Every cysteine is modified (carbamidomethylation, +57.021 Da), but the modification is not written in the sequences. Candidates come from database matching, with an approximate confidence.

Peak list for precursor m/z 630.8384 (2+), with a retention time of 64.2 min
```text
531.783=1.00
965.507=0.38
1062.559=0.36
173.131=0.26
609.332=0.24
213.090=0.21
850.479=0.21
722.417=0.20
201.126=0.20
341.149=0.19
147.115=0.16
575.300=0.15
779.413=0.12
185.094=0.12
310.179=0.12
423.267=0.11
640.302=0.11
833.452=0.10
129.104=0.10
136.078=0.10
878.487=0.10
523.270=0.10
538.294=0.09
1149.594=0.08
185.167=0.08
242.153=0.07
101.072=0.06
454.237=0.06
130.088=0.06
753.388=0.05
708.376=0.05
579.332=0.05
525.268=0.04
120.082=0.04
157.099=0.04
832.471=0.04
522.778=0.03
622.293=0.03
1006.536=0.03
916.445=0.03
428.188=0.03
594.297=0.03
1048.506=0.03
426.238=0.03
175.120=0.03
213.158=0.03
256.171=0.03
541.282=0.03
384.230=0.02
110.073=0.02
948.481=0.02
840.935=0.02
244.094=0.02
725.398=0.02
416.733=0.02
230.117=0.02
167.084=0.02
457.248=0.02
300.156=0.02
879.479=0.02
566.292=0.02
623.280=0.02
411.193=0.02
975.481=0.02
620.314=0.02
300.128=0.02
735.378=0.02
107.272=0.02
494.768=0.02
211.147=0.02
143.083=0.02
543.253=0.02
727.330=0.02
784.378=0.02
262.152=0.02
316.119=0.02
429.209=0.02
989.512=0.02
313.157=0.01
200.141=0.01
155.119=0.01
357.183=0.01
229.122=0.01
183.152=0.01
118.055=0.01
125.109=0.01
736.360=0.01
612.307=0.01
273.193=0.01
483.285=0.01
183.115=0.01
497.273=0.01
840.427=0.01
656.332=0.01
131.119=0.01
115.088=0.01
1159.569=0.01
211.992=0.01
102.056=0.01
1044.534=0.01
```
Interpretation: IVDEAIYYFK
Certainty: 25%
Neutral mass: 1259.662 Da
Ion assignments:
- imm E, 102.056
- imm F, 120.082
- y1-H2O, 129.104
- y1-NH3, 130.088
- imm Y, 136.078
- y1, 147.115
- a2, 185.167
- b2, 213.158
- b3-H2O, 310.179
- y3, 457.248
- y4, 620.314
- y7-NH3, 916.445
- y8, 1048.506

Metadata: Sample source (organism): Homo sapiens. Sample details: strain: HK-2; material: cells. Proteins were proteolysed with trypsin. MS instrument: Q Exactive | fragmentation: HCD.